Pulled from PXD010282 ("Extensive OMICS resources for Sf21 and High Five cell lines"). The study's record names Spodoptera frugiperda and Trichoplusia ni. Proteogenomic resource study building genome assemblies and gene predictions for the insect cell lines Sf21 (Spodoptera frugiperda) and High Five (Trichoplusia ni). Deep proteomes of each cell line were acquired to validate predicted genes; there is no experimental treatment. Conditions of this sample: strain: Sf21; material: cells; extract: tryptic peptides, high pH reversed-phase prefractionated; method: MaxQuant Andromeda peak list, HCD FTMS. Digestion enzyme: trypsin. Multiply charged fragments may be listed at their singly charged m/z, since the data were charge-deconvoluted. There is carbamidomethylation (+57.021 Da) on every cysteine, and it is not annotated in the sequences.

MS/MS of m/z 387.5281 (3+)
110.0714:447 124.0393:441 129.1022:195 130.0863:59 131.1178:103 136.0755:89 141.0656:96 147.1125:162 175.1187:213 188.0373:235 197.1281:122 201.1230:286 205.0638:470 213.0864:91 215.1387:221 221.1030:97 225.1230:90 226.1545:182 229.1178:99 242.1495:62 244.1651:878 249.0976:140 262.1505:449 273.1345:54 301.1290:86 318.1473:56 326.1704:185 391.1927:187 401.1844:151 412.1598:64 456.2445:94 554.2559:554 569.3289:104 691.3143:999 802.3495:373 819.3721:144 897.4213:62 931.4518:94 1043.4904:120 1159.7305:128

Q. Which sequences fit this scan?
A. VELQHYESR, probability 99%

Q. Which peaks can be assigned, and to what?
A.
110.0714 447 immonium H
124.0393 441 none
129.1022 195 none
130.0863 59 none
131.1178 103 none
136.0755 89 immonium Y
141.0656 96 none
147.1125 162 none
175.1187 213 y(1)+
188.0373 235 none
197.1281 122 none
201.1230 286 a(2)+
205.0638 470 none
213.0864 91 none
215.1387 221 none
221.1030 97 none
225.1230 90 none
226.1545 182 none
229.1178 99 b(2)+
242.1495 62 int. LQ
244.1651 878 none
249.0976 140 none
262.1505 449 y(2)+
273.1345 54 int. HY-CO
301.1290 86 int. HY
318.1473 56 none
326.1704 185 none
391.1927 187 y(3)+
401.1844 151 y(6)-H2O++
412.1598 64 none
456.2445 94 none
554.2559 554 y(4)+
569.3289 104 none
691.3143 999 y(5)+
802.3495 373 y(6)-NH3+
819.3721 144 y(6)+
897.4213 62 none
931.4518 94 none
1043.4904 120 y(8)-H2O+
1159.7305 128 none

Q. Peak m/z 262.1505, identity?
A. The signal at m/z 262.1505 corresponds to y(2)+, namely the last 2 residues (SR), charge 1+.

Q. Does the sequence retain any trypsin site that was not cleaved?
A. Missed cleavages: none.

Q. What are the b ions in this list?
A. b2.

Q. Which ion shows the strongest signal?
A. You are looking at y(5)+ at m/z 691.3143, which corresponds to the last 5 residues (HYESR), charge 1+.